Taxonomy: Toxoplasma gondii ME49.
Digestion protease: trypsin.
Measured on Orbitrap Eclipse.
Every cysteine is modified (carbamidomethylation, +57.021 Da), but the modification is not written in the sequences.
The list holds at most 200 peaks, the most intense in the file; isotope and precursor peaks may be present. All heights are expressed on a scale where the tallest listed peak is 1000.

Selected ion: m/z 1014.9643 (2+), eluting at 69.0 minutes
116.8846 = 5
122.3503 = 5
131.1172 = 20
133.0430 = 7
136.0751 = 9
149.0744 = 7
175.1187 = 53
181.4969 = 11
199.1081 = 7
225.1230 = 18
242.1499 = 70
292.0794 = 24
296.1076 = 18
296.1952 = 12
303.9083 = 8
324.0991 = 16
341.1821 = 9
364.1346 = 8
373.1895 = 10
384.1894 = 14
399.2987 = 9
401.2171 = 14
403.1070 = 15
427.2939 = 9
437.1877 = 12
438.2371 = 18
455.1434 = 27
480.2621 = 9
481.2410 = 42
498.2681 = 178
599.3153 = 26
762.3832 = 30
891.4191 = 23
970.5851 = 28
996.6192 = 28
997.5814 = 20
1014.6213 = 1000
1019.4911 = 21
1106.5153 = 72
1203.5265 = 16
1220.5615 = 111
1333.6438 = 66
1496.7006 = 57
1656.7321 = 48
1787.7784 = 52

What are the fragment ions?
133.0430,imm(C(cam))
136.0751,imm(Y)
175.1187,y1
199.1081,internal TP
225.1230,b2-17
242.1499,b2
292.0794,internal MC
296.1076,internal CY-28
324.0991,internal CY
373.1895,b3
384.1894,y3-17
401.2171,y3
437.1877,internal CYL
455.1434,internal MCY
480.2621,y4-18
481.2410,y4-17
498.2681,y4
599.3153,y5
762.3832,y6
891.4191,y7
1019.4911,y8
1106.5153,y9
1203.5265,y10-17
1220.5615,y10
1333.6438,y11
1496.7006,y12
1656.7321,y13
1787.7784,y14

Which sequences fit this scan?
LQMCYLNSQEYTPPER [99%]

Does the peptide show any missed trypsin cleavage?
No missed cleavages.

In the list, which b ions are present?
b2 and b3.

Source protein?
DEAD/DEAH box helicase domain-containing protein (TGME49_294350, A0A125YTI6), residues 927 to 942.